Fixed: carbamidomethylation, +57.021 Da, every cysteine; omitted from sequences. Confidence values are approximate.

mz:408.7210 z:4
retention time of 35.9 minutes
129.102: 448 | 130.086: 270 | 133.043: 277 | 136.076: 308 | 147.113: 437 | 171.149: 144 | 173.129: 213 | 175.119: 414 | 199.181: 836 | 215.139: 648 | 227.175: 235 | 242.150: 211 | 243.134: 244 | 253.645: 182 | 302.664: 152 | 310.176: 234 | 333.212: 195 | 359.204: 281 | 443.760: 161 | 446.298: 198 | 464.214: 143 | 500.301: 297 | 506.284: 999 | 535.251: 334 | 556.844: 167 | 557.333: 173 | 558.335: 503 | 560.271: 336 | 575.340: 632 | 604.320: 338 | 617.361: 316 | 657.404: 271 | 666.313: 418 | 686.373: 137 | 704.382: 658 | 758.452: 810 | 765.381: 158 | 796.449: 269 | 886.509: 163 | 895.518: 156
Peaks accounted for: 133.04 imm C(cam); 175.12 y(1); 253.65 y(4)(2+); 506.28 y(4); 666.31 y(5); 765.38 y(6)
Shortlist: {"AGMQRPLLVCPPHR": "good"}
Chemical formula: C70H118N24O17S2
Monoisotopic mass: 1630.8548 Da
Precursor error: +0.0 ppm
Share of listed intensity explained: 18%
Bond coverage: 4 of 13
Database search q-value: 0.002
From protein: Zgc:152830 (zgc:152830, A0A8C4IL49)
Measured neutral mass: 1630.855 Da

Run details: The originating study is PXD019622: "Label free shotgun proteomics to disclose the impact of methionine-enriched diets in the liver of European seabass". Sample source (organism): Dicentrarchus labrax. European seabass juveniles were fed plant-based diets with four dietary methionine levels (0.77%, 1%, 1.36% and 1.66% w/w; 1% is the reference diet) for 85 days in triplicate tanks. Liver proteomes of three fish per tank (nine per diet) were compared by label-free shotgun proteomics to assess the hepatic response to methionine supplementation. The proteins underwent trypsin digestion. Data were collected on Q Exactive.